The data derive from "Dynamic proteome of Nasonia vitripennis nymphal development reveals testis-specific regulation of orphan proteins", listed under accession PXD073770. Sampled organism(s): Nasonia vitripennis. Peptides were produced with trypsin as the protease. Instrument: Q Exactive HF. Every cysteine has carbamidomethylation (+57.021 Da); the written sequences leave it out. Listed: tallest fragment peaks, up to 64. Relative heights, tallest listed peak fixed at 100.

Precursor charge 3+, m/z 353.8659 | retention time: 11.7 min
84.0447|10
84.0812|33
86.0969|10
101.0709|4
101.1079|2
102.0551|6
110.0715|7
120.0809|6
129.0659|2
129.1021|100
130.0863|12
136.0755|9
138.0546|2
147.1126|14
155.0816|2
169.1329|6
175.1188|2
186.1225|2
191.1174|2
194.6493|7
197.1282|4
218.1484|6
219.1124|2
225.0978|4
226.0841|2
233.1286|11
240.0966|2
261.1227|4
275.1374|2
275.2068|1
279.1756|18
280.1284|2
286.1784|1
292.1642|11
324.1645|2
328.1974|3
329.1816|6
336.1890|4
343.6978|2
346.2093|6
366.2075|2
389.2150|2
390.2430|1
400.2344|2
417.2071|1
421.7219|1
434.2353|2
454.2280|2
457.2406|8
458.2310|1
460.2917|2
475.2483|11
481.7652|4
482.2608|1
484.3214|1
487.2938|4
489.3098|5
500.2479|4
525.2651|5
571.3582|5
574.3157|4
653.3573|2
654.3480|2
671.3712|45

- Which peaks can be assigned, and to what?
  y1 +K = 147.1126; y2 +A = 218.1484; y3 +Q = 346.2093; y4 +E = 475.2483; y5 +V = 574.3157; y6 +P = 671.3712; y6^2 = 336.1890; y7^2 +K = 400.2344; y8^2 +Y = 481.7652; b2 +PY = 261.1227; b3 +K = 389.2150; b7^2 = 421.7219; b8^2 +A = 457.2406; y1-H2O = 129.1021; y1-NH3 = 130.0863; y3-H2O = 328.1974; y3-NH3 = 329.1816; y6-H2O = 653.3573; y6-NH3 = 654.3480; a2 = 233.1286; int PVEQ = 454.2280; int PVEQA = 525.2651; imm E-H2O = 84.0447; imm K-NH3 = 84.0812; imm Q = 101.0709; imm K = 101.1079; imm E = 102.0551; imm Y = 136.0755

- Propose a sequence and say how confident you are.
  PYKPVEQAK, probability 99%

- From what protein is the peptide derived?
  LIM zinc-binding domain-containing protein (A0A7M6W5M8), residues 2 to 10; number of other genes with the same peptide: 2.

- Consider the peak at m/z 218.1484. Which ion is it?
  The peak at m/z 218.1484 is the ion y2, which here means the last 2 residues (AK), charge 1+.

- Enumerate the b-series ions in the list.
  b2, b3, b7 and b8.